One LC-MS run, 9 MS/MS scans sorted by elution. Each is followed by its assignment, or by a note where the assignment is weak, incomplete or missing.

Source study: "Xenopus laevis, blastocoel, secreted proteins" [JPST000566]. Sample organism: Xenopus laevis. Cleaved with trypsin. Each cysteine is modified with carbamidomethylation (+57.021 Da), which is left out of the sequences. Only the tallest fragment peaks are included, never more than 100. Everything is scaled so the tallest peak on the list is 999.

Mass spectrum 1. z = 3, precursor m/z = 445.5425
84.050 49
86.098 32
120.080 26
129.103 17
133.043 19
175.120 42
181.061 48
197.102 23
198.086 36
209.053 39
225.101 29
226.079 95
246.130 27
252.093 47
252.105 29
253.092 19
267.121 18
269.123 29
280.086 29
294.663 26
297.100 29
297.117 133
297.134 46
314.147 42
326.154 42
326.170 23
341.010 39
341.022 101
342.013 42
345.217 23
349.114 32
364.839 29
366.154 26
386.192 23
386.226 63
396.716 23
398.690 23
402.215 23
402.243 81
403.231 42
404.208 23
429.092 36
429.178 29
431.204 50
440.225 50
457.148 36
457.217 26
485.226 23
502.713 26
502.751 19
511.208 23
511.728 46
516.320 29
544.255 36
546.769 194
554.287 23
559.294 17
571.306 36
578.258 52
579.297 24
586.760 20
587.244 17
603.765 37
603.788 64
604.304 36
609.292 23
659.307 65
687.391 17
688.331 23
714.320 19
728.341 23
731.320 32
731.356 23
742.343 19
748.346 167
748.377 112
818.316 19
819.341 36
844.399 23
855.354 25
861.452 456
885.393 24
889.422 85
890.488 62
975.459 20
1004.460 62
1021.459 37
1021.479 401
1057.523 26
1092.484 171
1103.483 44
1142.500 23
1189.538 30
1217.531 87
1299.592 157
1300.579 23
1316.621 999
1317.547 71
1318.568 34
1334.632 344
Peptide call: QNACLCQRER (0.95)
Explained peaks: 86.098 = imm. L/I, 133.043 = imm. C(cam), 175.120 = y(1), 225.101 = b(2)-H2O, 226.079 = b(2)-NH3, 294.663 = y(4)++, 297.117 = b(3)-NH3, 314.147 = b(3), 364.839 = y(8)+++, 366.154 = y(5)-NH3++, 457.148 = b(4)-NH3, 502.713 = y(7)-NH3++, 546.769 = y(8)++, 571.306 = y(4)-NH3, 587.244 = b(5), 603.788 = y(9)++, 731.320 = y(5)-NH3, 748.346 = y(5), 844.399 = y(6)-NH3, 861.452 = y(6), 1004.460 = y(7)-NH3, 1021.459 = y(7), 1092.484 = y(8), 1142.500 = b(9)-H2O, 1189.538 = y(9)-NH3

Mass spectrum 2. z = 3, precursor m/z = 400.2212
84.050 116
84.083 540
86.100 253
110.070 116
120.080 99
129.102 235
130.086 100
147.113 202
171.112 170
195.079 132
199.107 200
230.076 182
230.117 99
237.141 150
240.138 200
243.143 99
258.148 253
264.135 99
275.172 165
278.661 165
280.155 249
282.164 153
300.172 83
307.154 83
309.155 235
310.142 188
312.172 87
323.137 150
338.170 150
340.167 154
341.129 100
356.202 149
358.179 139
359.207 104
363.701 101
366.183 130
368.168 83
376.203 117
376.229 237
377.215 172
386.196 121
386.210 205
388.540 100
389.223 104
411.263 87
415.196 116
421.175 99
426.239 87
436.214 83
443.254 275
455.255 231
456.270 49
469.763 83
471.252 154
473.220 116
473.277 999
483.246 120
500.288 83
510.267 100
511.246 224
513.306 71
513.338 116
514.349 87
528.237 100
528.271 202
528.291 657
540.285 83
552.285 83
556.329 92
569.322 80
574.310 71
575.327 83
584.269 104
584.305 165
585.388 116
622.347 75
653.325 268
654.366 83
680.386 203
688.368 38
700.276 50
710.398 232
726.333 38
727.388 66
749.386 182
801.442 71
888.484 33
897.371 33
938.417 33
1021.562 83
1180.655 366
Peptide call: KNDIGPTPTQK (0.98)
Explained peaks: 84.083 = imm. K-NH3, 129.102 = y(1)-H2O, 130.086 = y(1)-NH3, 147.113 = y(1), 237.141 = y(4)++, 243.143 = b(2), 258.148 = y(2)-NH3, 275.172 = y(2), 278.661 = y(5)-H2O++, 340.167 = b(3)-H2O, 358.179 = b(3), 359.207 = y(3)-NH3, 363.701 = b(7)++, 376.229 = y(3), 455.255 = y(4)-H2O, 469.763 = y(9)-H2O++, 471.252 = b(4), 473.277 = y(4), 500.288 = a(5), 510.267 = b(5)-H2O, 511.246 = b(5)-NH3, 528.271 = b(5), 556.329 = y(5)-H2O, 574.310 = y(5), 654.366 = y(6)-NH3, 710.398 = y(7)-H2O

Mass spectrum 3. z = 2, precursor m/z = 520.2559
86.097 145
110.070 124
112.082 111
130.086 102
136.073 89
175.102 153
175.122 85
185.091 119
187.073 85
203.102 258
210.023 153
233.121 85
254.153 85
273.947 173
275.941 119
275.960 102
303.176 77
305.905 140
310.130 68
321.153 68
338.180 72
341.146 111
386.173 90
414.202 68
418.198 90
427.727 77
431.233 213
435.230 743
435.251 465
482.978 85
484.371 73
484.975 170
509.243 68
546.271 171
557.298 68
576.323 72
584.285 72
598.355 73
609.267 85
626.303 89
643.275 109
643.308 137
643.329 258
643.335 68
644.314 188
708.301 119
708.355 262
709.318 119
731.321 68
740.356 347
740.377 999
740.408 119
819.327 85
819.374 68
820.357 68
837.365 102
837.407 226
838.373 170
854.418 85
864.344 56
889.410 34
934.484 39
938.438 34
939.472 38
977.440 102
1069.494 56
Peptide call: MALDDRYR (0.65); else another sequence or form (0.35)
Explained peaks: 86.097 = imm. L/I, 136.073 = imm. Y, 175.122 = y(1), 321.153 = y(2)-NH3, 338.180 = y(2), 837.407 = y(6)

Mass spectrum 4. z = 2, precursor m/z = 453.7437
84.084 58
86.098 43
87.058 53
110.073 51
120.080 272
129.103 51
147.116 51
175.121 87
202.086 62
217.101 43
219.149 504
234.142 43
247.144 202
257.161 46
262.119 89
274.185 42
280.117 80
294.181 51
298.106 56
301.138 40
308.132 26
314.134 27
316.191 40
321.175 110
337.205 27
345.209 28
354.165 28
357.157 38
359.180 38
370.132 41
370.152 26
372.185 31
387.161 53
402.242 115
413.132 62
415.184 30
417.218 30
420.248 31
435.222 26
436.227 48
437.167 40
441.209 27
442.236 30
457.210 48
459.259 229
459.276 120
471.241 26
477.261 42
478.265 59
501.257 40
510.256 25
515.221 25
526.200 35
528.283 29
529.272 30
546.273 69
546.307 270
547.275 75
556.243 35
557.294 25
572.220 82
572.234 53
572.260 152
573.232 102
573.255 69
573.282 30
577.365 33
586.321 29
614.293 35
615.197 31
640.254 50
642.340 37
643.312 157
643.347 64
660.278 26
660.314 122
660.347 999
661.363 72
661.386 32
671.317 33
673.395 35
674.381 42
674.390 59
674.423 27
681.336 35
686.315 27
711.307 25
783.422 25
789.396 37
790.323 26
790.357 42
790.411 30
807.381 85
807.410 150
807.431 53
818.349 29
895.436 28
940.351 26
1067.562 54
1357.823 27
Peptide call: VFNSGGAVR (0.98)
Explained peaks: 120.080 = imm. F, 175.121 = y(1), 202.086 = int(NS), 219.149 = a(2), 247.144 = b(2), 257.161 = y(2)-NH3, 262.119 = int(FN), 274.185 = y(2), 402.242 = y(4), 442.236 = y(5)-NH3, 459.259 = y(5), 528.283 = y(6)-H2O, 529.272 = y(6)-NH3, 546.307 = y(6), 642.340 = y(7)-H2O, 643.312 = y(7)-NH3, 660.347 = y(7), 789.396 = y(8)-H2O, 790.411 = y(8)-NH3, 807.410 = y(8)

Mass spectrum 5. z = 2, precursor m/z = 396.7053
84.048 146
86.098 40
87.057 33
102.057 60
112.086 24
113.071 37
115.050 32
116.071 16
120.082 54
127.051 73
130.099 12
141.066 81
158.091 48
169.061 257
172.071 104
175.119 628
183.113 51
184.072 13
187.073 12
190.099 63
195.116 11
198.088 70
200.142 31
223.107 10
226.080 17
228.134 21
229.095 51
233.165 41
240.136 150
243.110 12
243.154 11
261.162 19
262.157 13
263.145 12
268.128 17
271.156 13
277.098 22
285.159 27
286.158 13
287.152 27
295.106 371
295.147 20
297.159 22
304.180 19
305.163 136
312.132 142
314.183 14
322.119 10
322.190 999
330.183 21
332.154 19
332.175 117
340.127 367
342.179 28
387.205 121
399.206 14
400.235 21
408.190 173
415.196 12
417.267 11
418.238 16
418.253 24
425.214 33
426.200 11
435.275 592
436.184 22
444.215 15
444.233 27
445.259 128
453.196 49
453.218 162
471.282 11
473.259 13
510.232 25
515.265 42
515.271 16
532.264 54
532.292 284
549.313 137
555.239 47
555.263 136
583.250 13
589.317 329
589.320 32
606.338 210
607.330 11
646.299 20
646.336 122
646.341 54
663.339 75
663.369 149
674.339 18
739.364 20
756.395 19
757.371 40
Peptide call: EGGNLFR (0.95)
Explained peaks: 84.048 = imm. E-H2O, 86.098 = imm. L/I, 87.057 = imm. N, 102.057 = a(1), 112.086 = imm. R-NH3, 115.050 = int(GG), 120.082 = imm. F, 158.091 = y(1)-NH3, 169.061 = b(2)-H2O, 172.071 = int(GN), 175.119 = y(1), 187.073 = b(2), 200.142 = int(NL-CO), 226.080 = b(3)-H2O, 228.134 = int(NL), 229.095 = int(GGN), 233.165 = int(LF-CO), 261.162 = int(LF), 285.159 = int(GNL), 304.180 = y(2)-H2O, 305.163 = y(2)-NH3, 322.190 = y(2), 340.127 = b(4)-H2O, 342.179 = int(GGNL), 417.267 = y(3)-H2O, 418.238 = y(3)-NH3, 435.275 = y(3), 453.218 = b(5)-H2O, 532.292 = y(4)-NH3, 549.313 = y(4), 589.317 = y(5)-NH3, 606.338 = y(5), 646.336 = y(6)-NH3, 663.369 = y(6)

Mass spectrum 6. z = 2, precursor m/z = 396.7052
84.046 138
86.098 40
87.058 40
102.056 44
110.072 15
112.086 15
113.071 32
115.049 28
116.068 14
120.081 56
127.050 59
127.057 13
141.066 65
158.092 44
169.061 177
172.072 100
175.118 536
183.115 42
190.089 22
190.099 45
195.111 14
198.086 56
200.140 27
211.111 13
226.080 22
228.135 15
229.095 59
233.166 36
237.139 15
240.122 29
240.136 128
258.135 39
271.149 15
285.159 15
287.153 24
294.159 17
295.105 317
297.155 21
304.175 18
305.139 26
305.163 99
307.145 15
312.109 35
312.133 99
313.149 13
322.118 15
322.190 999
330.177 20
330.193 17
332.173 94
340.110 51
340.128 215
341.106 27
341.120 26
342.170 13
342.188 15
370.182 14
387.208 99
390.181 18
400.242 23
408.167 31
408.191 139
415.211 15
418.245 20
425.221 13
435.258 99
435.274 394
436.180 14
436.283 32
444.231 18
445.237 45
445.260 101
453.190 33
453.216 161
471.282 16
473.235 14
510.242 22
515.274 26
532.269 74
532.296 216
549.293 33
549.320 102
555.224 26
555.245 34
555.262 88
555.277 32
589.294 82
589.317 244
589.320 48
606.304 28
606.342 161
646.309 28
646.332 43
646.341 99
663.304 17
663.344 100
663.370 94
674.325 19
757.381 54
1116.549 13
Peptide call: EGGNLFR (0.98)
Explained peaks: 84.046 = imm. E-H2O, 86.098 = imm. L/I, 87.058 = imm. N, 102.056 = a(1), 112.086 = imm. R-NH3, 115.049 = int(GG), 120.081 = imm. F, 158.092 = y(1)-NH3, 169.061 = b(2)-H2O, 172.072 = int(GN), 175.118 = y(1), 200.140 = int(NL-CO), 226.080 = b(3)-H2O, 228.135 = int(NL), 229.095 = int(GGN), 285.159 = int(GNL), 304.175 = y(2)-H2O, 305.163 = y(2)-NH3, 322.190 = y(2), 340.128 = b(4)-H2O, 341.106 = b(4)-NH3, 418.245 = y(3)-NH3, 435.274 = y(3), 436.283 = y(3) isotope, 453.216 = b(5)-H2O, 532.296 = y(4)-NH3, 549.320 = y(4), 589.317 = y(5)-NH3, 606.342 = y(5), 646.332 = y(6)-NH3, 663.370 = y(6)

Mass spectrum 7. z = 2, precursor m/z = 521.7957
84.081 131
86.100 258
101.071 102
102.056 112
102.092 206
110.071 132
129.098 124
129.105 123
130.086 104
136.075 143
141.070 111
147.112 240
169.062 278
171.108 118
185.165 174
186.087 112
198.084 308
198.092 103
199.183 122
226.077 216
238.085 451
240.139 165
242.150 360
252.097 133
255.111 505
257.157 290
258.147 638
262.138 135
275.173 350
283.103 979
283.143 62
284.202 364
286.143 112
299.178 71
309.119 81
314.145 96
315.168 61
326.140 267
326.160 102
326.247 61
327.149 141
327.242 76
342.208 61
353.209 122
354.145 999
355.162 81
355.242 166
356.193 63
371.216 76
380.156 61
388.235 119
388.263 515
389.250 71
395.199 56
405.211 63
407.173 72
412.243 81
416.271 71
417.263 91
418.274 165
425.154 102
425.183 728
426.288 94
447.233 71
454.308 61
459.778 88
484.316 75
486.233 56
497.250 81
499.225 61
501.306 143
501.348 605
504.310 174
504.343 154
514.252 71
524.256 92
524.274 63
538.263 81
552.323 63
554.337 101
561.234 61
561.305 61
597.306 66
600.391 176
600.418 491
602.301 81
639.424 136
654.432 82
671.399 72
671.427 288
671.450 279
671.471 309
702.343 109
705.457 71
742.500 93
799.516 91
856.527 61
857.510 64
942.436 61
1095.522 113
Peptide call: EGGGAAVILQK (0.90)
Explained peaks: 84.081 = imm. K-NH3, 86.100 = imm. L/I, 101.071 = imm. Q, 102.056 = a(1), 129.105 = y(1)-H2O, 130.086 = y(1)-NH3, 147.112 = y(1), 169.062 = b(2)-H2O, 186.087 = int(GGA), 226.077 = b(3)-H2O, 242.150 = int(LQ), 258.147 = y(2)-NH3, 275.173 = y(2), 283.103 = b(4)-H2O, 284.202 = int(AVI), 299.178 = int(GAAV), 326.247 = int(VIL), 354.145 = b(5)-H2O, 355.242 = int(ILQ), 371.216 = y(3)-NH3, 388.263 = y(3), 425.183 = b(6)-H2O, 454.308 = int(VILQ), 484.316 = y(4)-NH3, 501.348 = y(4), 524.256 = b(7)-H2O, 600.418 = y(5), 654.432 = y(6)-NH3, 671.450 = y(6), 742.500 = y(7), 799.516 = y(8), 856.527 = y(9)

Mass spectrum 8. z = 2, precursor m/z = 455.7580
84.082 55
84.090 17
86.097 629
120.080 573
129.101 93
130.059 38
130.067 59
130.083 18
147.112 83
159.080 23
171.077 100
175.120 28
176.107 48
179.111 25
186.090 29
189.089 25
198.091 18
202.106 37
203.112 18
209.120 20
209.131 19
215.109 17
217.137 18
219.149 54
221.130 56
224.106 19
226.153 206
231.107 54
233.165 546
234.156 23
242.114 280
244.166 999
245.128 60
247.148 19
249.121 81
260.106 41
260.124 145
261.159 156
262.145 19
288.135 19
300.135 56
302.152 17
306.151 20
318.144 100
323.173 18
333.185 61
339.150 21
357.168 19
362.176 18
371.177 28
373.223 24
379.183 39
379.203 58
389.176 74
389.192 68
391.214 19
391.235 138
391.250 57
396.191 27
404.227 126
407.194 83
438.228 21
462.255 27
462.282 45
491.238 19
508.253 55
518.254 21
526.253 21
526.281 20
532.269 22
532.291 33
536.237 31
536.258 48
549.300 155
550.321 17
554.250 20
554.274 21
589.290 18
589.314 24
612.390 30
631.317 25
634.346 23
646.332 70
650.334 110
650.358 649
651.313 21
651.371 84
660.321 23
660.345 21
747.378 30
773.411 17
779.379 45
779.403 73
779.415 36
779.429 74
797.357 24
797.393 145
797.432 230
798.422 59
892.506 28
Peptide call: IFTSAFPK (0.95)
Explained peaks: 84.082 = imm. K-NH3, 86.097 = imm. L/I, 120.080 = imm. F, 129.101 = y(1)-H2O, 130.083 = y(1)-NH3, 147.112 = y(1), 159.080 = int(SA), 171.077 = int(TS-H2O), 189.089 = int(TS), 217.137 = int(FP-CO), 221.130 = int(FT-CO), 226.153 = y(2)-H2O, 233.165 = a(2), 242.114 = int(TSA-H2O), 244.166 = y(2), 245.128 = int(FP), 249.121 = int(FT), 260.124 = int(TSA), 261.159 = b(2), 288.135 = int(SAF-H2O), 306.151 = int(SAF), 373.223 = y(3)-H2O, 391.235 = y(3), 407.194 = int(FTSA), 462.282 = y(4), 532.269 = y(5)-NH3, 549.300 = y(5), 650.358 = y(6), 651.371 = y(6) isotope, 779.403 = y(7)-H2O, 797.432 = y(7), 798.422 = y(7) isotope

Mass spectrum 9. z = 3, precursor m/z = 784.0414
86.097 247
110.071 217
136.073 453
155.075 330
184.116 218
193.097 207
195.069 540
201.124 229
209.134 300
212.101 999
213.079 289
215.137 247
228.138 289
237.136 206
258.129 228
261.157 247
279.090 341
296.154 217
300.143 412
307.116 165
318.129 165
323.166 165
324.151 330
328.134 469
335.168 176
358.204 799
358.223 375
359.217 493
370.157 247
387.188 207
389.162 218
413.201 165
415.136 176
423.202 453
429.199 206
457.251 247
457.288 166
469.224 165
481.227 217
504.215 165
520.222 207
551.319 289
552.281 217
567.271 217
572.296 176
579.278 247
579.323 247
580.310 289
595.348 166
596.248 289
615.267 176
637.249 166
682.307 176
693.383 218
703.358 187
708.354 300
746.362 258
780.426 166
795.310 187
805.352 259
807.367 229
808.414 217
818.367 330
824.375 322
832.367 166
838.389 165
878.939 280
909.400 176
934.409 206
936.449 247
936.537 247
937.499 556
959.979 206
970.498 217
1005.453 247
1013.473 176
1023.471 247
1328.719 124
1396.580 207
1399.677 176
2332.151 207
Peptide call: unassigned